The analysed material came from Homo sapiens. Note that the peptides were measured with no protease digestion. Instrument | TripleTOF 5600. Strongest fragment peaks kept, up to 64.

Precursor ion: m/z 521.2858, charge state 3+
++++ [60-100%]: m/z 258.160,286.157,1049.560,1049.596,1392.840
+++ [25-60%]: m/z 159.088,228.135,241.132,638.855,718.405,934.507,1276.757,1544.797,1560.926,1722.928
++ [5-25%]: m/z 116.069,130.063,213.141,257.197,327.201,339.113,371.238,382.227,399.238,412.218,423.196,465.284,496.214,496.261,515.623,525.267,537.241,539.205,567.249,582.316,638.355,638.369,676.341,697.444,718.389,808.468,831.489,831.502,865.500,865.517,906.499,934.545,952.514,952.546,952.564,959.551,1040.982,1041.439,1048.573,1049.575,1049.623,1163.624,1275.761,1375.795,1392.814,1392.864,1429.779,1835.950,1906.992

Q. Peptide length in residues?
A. Number of residues: 15.

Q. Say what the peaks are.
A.
- y1, 116.069
- y6, 638.369
- y8, 808.468
- y9, 865.500
- y10, 952.514
- y11, 1049.575
- y12, 1163.624
- y12^2, 582.316
- y13^2, 638.855
- y14, 1375.795
- b2, 286.157
- b3, 399.238
- y10-H2O, 934.507
- b4-NH3, 496.261
- b9-H2O, 906.499
- b14-NH3, 1429.779
- a2, 258.160
- a3, 371.238
- int(GGL), 228.135
- int(VIN), 327.201
- int(INPS), 412.218

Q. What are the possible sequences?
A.
1. WVINPSGGLISKGHP 90%

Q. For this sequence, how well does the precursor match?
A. Expected m/z 521.2877; deviation -3.6 ppm.

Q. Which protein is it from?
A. Sterol carrier protein 2 (SCP2, P22307), residues 342 to 356.

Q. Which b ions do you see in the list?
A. b2 and b3.

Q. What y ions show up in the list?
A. y1, y6, y8, y9, y10, y11, y12, y13 and y14.